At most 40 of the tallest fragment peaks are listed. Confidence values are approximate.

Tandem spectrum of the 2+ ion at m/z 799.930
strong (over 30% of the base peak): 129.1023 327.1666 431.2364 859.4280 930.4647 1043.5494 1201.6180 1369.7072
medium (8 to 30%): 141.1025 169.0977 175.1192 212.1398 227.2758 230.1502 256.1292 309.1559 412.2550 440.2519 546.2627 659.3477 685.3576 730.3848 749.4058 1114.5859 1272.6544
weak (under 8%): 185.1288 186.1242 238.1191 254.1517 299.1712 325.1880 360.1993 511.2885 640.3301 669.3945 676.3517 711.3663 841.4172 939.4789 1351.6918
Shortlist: {"TKPASAIAEAIDAGQR": "confident, 99%"}
Modifications: none | Chemical formula: C67H115N21O24 | Backbone bonds with an ion: 14 of 15 | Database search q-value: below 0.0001 | Measured neutral mass: 1597.845 Da | Order taken from the database: G14-Q15
Fragment assignments: PA-CO internal 141.1025 | PA internal 169.0977 | y1 175.1192 | AI internal 185.1288 | b2-H2O 212.1398 | b2 230.1502 | PAS-H2O internal 238.1191 | PAS internal 256.1292 | PASA internal 327.1666 | y3 360.1993 | y4 431.2364 | PASAI internal 440.2519 | PASAIA internal 511.2885 | y5 546.2627 | b14-NH3(2+) 640.3301 | y6 659.3477 | b7 669.3945 | y14-H2O(2+) 676.3517 | y14(2+) 685.3576 | y7 730.3848 | y15(2+) 749.4058 | y8-H2O 841.4172 | y8 859.4280 | y9 930.4647 | y10 1043.5494 | y11 1114.5859 | y12 1201.6180 | y13 1272.6544 | y14-H2O 1351.6918 | y14 1369.7072

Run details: The proteins had been digested by trypsin. Fragment ions were generated by HCD.